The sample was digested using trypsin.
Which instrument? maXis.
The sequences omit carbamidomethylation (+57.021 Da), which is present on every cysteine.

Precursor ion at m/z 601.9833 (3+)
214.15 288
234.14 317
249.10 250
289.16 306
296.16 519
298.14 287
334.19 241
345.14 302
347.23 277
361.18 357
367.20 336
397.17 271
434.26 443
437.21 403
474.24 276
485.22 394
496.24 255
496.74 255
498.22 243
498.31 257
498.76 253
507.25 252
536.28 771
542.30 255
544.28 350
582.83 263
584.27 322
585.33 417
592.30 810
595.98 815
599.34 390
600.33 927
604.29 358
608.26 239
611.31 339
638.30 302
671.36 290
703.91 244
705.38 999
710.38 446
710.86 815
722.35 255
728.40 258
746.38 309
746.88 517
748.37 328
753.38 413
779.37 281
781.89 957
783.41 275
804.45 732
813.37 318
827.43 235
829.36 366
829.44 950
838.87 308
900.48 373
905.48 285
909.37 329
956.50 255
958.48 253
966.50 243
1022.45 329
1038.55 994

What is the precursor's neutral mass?
Using (m/z − 1.00728) × 3, the mass is 1802.928 Da.

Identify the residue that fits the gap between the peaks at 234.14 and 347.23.
A difference of 113.09 is observed; it matches leucine or isoleucine (L/I), residue mass 113.08.

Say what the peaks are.
214.15: a2 | 234.14: y2 | 296.16: b3-NH3 | 334.19: PHV internal | 347.23: y3 | 367.20: b4-NH3 | 434.26: y4 | 542.30: b6 | 595.98: parent-H2O+++ | 611.31: b7-H2O | 705.38: y7 | 710.86: y14++ | 746.38: y15++ | 746.88: y15++ iso1 | 748.37: b8-H2O | 781.89: y16++ | 804.45: y8 | 829.44: y17-H2O++ | 1038.55: y10

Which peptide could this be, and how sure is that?
QIAASASHPHVAAESLSK
Confidence: 99%